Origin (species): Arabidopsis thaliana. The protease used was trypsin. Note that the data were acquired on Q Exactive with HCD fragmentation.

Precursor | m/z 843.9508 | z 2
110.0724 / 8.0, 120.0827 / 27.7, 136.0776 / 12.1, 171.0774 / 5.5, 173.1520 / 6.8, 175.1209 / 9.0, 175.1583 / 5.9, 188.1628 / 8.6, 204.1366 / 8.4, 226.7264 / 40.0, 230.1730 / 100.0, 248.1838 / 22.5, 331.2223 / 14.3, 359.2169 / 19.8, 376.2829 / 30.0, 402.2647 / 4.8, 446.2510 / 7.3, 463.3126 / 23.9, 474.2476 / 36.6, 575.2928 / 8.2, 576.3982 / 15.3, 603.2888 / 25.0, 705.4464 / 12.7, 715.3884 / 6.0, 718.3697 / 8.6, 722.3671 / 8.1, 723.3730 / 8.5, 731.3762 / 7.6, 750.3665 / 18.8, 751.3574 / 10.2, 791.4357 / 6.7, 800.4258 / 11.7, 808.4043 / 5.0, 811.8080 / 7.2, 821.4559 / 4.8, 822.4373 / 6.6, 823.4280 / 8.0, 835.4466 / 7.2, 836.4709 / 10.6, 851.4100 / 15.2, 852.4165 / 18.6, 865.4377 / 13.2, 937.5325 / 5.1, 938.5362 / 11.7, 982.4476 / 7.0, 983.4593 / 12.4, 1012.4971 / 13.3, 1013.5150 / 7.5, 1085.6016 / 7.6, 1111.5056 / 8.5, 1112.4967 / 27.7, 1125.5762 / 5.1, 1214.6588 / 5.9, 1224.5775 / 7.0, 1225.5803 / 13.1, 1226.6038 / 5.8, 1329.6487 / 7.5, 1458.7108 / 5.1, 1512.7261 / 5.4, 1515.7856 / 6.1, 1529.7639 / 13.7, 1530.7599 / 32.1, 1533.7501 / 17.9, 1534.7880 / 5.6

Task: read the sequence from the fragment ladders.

The precursor sits at m/z 843.9508 with charge 2+, so the neutral mass is 1685.887 Da.

y fragments, read from the C-terminus, starting with one water and one proton (19.018):
y1 376.2829: +357.2651 = K(+229.16)
y2 463.3126: +87.0297 = S
y3 576.3982: +113.0856 = L/I
y4 705.4464: +129.0482 = E
y5 836.4709: +131.0245 = M
y6 937.5325: +101.0616 = T
Going from the last y ion to the whole peptide (MH+): 749.36 = residues not identified by this step

b-ion ladder, read starting at the N-terminus, from a single proton (1.007):
b1 359.2169: +358.2096 = E with the terminal +229.16
b2 474.2476: +115.0307 = D
b3 603.2888: +129.0412 = E
b4 750.3665: +147.0777 = F
b5 851.4100: +101.0435 = T
b6 982.4476: +131.0376 = M
b7 1111.5056: +129.0580 = E
b8 1224.5775: +113.0719 = L/I
From the end of the b ladder to the whole peptide (MH+, less water): 444.31 = maybe K(+229.16) + S; order not shown

The match is (tmt)-EDEFTMELSK(tmt) (calculated mass 1685.859 Da). The ladders do not distinguish L from I.

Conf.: 0.99
Annotation: 376.2829 is y1; 463.3126 is y2; 576.3982 is y3; 705.4464 is y4; 836.4709 is y5; 937.5325 is y6; 359.2169 is b1; 474.2476 is b2; 603.2888 is b3; 750.3665 is b4; 851.4100 is b5; 982.4476 is b6; 1111.5056 is b7; 1224.5775 is b8; 331.2223 is a1; 446.2510 is a2; 575.2928 is a3; 722.3671 is a4; 120.0827 is imm F; 230.1730 is cleaved tag; 751.3574 is b4 iso1